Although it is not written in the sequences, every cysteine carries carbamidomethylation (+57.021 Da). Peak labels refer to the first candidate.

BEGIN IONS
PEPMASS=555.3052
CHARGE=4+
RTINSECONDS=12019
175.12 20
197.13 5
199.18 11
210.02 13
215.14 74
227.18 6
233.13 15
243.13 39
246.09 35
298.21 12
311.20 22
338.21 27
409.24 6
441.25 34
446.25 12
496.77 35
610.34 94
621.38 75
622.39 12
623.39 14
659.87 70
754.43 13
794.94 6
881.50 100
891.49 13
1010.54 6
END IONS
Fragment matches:
175.12,y1
246.09,b2
446.25,y7^2
610.34,y10^2
623.39,y5
659.87,y11^2
754.43,y6
794.94,y14^2
891.49,y7
Proposed peptide: MNVATLGNVVSQLHMHVIVR
Conf.: high
Modified residues: none
Elemental formula: C96H164N30O26S2
Calculated monoisotopic mass: 2217.1874 Da
Protein: HIT domain-containing protein (PP_1207, Q88NK0)
Position in protein: 77-96
Stretches of unproven order: M1-N2, V3-L6, G7-V9, S11-L13, H16-V19

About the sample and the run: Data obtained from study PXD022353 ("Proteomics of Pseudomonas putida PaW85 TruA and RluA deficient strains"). Source species: Pseudomonas putida KT2440. Experimental condition: strain: PaW85 (KT2440 isogenic); material: whole cells; genotype: rluA deletion; medium: M9 glucose + casamino acids; time: mid-log phase. The enzyme used for digestion was trypsin. Mass spectrometer: LTQ Orbitrap XL.